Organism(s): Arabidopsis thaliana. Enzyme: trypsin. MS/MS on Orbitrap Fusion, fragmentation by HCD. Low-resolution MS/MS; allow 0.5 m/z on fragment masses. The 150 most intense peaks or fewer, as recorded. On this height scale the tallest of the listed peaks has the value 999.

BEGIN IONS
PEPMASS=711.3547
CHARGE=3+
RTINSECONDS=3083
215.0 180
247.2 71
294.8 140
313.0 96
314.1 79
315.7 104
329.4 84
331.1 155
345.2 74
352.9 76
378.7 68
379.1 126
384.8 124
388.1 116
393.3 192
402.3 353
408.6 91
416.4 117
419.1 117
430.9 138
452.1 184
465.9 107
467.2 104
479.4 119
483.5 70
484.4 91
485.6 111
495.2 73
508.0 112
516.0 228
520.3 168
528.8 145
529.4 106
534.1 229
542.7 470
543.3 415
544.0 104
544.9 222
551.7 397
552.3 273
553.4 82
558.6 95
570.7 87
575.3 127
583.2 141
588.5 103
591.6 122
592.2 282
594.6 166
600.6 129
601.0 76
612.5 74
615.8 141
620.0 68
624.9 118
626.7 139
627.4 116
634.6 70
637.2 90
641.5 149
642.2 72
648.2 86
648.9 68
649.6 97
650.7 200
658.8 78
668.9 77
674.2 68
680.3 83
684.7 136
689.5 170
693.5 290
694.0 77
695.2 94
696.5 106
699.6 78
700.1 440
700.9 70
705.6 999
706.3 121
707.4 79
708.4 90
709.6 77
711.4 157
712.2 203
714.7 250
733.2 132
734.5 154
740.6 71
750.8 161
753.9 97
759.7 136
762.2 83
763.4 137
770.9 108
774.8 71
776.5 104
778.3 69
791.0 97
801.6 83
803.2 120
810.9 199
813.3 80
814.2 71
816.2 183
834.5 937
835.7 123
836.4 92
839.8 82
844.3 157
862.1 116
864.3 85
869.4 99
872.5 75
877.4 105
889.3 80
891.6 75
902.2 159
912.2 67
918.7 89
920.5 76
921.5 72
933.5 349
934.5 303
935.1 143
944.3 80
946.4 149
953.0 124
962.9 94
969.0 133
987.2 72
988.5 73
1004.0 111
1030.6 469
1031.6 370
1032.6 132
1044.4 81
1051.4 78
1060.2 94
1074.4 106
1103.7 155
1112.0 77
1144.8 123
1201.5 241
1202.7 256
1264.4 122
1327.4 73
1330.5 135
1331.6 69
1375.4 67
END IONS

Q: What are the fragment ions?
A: y3 = 379.1, y5 = 592.2, y7 = 834.5, y8 = 933.5, y9 = 1030.6, y9++ = 516.0, y11 = 1201.5, y13++ = 734.5, y14++ = 791.0, b9 = 988.5, b10++ = 551.7, b11++ = 600.6, b13++ = 714.7, b14++ = 770.9, b10-H2O++ = 542.7, a2 = 215.0, y9 iso1 = 1031.6

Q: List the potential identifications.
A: EIHGDIHEGNPVEINVGFR
Estimated confidence: 0.99